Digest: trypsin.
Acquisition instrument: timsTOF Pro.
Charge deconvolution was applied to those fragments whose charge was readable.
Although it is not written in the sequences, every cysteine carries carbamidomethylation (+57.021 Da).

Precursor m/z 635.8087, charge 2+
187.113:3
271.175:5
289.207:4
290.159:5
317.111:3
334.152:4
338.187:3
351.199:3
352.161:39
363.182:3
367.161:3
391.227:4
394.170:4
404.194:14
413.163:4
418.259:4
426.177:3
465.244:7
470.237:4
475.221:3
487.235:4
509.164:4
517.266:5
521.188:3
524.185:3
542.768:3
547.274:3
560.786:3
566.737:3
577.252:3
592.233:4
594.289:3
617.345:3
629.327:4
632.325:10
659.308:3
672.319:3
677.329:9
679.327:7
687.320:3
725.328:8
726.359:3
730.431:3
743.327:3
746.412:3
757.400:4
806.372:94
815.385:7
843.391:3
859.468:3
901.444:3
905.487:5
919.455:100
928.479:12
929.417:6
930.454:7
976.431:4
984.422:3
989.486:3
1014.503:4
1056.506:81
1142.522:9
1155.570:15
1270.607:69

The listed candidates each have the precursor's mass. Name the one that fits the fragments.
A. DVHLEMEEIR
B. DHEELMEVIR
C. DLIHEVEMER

A, which is DVHLEMEEIR.

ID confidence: 99%
Interpreted peaks: 271.175 (y2-NH3), 334.152 (b3-H2O), 352.161 (b3), 465.244 (b4), 594.289 (b5), 677.329 (y5), 725.328 (b6), 806.372 (y6), 901.444 (y7-H2O), 919.455 (y7), 1056.506 (y8), 1270.607 (precursor)